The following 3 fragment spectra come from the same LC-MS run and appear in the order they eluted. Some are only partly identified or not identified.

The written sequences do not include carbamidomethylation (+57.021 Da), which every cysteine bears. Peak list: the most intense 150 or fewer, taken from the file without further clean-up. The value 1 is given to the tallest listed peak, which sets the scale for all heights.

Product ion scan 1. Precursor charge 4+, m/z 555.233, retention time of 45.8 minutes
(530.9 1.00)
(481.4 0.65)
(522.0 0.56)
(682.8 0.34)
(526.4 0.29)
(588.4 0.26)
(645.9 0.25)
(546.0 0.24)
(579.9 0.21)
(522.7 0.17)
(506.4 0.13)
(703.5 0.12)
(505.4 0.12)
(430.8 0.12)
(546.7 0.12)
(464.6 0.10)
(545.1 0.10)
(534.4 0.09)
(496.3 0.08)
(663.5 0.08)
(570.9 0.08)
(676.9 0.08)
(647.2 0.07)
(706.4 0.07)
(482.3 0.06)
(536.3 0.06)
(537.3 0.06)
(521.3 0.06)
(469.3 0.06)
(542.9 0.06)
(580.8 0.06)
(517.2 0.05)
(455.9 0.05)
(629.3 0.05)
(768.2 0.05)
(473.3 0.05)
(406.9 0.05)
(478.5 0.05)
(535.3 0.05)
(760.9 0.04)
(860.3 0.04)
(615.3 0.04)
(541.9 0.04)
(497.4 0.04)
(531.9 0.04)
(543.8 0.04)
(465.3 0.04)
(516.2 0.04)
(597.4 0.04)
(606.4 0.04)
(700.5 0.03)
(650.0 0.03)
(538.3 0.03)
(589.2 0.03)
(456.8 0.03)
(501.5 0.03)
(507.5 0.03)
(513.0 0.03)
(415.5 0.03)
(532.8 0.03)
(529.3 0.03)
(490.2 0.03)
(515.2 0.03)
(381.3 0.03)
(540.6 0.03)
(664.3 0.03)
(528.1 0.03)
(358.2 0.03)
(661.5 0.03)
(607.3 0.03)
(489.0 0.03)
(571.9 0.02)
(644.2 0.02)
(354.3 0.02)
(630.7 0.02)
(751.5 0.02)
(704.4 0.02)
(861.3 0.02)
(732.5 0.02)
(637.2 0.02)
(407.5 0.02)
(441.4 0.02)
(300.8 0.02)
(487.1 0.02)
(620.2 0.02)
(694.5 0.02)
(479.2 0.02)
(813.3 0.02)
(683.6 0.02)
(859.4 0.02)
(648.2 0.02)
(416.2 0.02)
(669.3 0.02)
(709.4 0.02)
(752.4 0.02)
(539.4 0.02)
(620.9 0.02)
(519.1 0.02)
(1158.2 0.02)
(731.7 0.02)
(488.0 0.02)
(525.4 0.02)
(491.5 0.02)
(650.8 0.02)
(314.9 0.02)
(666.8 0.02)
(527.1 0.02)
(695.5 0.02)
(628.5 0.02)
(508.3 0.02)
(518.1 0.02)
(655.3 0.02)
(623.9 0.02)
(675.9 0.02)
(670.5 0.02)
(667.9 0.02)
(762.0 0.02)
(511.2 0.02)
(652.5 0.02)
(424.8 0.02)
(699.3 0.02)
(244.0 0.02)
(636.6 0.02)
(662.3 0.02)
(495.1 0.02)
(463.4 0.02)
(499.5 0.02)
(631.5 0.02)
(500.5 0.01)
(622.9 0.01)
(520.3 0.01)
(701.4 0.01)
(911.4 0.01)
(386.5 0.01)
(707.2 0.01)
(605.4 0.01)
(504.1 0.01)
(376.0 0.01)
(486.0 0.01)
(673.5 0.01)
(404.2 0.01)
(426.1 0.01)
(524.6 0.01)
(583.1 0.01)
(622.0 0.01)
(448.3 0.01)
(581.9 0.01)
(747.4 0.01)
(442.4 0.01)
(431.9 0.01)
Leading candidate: TAKDS[Phospho]DDDDDVTVTVDRDR (prob. 90%); else T[Phospho]AKDSDDDDDVTVTVDRDR (prob. 10%)
Mods: phosphorylation on S5 | Elemental formula: C83H137N26O43P | Protein's organism: Mus musculus | Residues the ladder does not order: T1-A2, K3-S5, V13-R19
Explained peaks (best match): 300.8: b6-H3PO4^2+, 358.2: b7-H3PO4^2+, 430.8: y7^2+, 464.6: b8^2+, 473.3: b9-H3PO4^2+, 481.4: y8^2+, 522.0: b9^2+ or y9-H2O^2+, 546.0: y14^3+, 579.9: b10^2+, 588.4: y10^2+, 630.7: b12-H3PO4^2+, 645.9: y11^2+, 682.8: y17^3+, 703.5: y12^2+, 813.3: b7

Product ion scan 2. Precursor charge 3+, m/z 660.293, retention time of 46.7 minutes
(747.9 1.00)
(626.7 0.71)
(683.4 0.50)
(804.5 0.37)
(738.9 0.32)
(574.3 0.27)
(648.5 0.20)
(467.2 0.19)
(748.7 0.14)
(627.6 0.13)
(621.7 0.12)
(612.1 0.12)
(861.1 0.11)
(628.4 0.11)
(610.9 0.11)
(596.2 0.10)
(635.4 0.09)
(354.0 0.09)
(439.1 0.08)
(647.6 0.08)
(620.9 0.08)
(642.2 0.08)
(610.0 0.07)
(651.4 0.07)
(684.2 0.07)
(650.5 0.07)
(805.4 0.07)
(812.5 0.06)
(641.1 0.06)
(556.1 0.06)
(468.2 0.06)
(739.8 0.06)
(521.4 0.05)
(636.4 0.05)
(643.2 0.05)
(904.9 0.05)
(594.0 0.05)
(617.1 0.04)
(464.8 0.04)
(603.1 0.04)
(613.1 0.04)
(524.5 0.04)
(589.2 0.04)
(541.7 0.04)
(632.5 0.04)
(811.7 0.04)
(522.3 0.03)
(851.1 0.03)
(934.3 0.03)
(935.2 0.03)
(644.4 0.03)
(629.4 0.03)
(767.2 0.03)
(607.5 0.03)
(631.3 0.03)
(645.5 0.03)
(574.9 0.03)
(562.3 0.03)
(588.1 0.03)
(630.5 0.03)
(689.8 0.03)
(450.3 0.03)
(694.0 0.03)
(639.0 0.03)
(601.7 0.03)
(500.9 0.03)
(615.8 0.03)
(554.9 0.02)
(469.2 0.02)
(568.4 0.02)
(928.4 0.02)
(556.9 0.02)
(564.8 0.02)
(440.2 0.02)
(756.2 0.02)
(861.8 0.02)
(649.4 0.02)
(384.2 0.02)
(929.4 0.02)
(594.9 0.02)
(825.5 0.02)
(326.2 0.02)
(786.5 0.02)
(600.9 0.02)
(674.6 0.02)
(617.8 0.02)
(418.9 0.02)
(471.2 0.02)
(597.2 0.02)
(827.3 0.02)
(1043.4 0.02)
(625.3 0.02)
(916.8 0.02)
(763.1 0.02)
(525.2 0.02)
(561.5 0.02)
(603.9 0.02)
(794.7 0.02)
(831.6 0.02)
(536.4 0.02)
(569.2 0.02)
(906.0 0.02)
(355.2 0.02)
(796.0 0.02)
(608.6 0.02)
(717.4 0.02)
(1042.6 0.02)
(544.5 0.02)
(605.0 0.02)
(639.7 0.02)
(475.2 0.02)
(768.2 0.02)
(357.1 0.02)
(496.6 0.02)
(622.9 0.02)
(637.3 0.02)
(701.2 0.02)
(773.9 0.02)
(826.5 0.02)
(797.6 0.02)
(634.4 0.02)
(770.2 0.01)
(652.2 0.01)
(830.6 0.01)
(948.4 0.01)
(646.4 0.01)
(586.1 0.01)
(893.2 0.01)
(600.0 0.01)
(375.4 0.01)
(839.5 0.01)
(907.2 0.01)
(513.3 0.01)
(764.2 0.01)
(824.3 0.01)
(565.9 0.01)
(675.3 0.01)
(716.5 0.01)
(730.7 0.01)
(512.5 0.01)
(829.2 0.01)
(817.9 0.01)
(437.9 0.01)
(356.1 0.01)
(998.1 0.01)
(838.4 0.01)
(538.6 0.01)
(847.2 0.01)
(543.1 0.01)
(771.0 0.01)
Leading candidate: EELLENEDEQNS[Phospho]PPKK (prob. 95%)
Mods: phosphorylation on S12 | Elemental formula: C79H128N21O36P | Protein's organism: Mus musculus | Residues the ladder does not order: E7-K16
Explained peaks: 467.2: b4-H2O, 468.2: b4-H2O M+1, 574.3: y14^3+, 596.2: b5-H2O, 597.2: b5-H2O M+1, 626.7: y10^2+, 683.4: y11^2+, 738.9: y12-H2O^2+, 747.9: y12^2+, 804.5: y13^2+ or b13^2+, 861.1: y14^2+

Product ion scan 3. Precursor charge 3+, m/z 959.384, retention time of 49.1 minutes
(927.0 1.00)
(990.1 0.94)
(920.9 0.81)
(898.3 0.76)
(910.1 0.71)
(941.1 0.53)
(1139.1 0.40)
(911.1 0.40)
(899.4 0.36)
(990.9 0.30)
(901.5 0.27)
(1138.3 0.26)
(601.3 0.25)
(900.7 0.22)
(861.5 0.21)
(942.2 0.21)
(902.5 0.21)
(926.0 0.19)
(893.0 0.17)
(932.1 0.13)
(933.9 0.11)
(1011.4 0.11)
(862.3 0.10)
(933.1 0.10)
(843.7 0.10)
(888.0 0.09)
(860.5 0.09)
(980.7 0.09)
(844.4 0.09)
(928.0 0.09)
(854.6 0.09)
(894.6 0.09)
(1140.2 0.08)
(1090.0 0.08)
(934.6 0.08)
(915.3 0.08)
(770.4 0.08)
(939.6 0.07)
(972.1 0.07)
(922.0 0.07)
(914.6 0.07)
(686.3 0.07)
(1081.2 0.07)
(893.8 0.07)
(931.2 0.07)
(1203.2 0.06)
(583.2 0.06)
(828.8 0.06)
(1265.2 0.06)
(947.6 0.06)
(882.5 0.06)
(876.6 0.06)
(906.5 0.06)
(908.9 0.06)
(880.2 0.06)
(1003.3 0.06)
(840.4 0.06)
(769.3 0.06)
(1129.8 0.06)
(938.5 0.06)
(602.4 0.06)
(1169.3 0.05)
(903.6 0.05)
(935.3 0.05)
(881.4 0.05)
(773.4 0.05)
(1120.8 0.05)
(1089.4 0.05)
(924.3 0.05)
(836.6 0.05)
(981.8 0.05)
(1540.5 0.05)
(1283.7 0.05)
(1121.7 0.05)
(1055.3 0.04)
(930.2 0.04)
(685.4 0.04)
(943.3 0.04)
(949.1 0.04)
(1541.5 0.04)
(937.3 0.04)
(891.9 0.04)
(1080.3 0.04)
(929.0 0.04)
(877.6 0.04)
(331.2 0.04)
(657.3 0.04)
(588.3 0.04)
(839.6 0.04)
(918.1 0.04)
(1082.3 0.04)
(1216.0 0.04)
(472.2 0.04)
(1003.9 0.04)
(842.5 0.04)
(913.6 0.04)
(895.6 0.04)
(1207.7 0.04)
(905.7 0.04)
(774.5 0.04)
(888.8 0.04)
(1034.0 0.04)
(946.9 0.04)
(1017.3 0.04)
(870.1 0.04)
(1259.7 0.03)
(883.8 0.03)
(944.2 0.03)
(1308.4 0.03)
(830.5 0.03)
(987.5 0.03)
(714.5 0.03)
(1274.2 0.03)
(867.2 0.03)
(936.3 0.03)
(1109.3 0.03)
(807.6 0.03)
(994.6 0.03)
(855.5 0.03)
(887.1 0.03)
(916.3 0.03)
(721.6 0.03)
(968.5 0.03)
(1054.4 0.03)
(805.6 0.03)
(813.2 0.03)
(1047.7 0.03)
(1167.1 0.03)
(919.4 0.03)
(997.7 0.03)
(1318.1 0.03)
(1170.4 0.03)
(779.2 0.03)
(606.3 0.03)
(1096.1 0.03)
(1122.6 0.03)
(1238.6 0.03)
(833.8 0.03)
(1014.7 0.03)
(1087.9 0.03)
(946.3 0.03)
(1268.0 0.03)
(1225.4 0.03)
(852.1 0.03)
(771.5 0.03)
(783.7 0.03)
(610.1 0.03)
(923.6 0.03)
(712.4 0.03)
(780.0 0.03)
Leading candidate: EAAEAEPAEPSS[Phospho]PAAEAEGASASSTSS[Phospho]PK (prob. 25%); else EAAEAEPAEPSS[Phospho]PAAEAEGASASS[Phospho]TSSPK (prob. 10%); else EAAEAEPAEPSS[Phospho]PAAEAEGASASSTS[Phospho]SPK (prob. 10%); else EAAEAEPAEPSSPAAEAEGAS[Phospho]ASSTSS[Phospho]PK (prob. 5%)
Explained peaks (best match): 472.2: b5, 588.3: y6-H3PO4, 601.3: b6, 602.4: b6 M+1, 686.3: y6, 769.3: b8, 773.4: y7, 844.4: y8, 860.5: b18-H3PO4^2+, 898.3: b9 or y18^2+, 900.7: b18-H2O^2+, 927.0: precursor-H3PO4^3+, 941.1: y20-H3PO4^2+ or y19^2+, 990.1: y20^2+, 1090.0: y22^2+, 1138.3: y23^2+

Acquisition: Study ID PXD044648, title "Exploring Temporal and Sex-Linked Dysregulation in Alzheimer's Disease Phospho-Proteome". The biological material was derived from Mus musculus. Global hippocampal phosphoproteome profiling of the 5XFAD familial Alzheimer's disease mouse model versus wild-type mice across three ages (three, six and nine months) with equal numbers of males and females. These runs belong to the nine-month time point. Sample details: material: hippocampus; time: 9 months of age; extract: TiO2-enriched phosphopeptides. The digestion used trypsin. Instrument: LTQ Orbitrap Elite; fragmentation: CID. Low-resolution MS/MS; allow 0.5 m/z on fragment masses.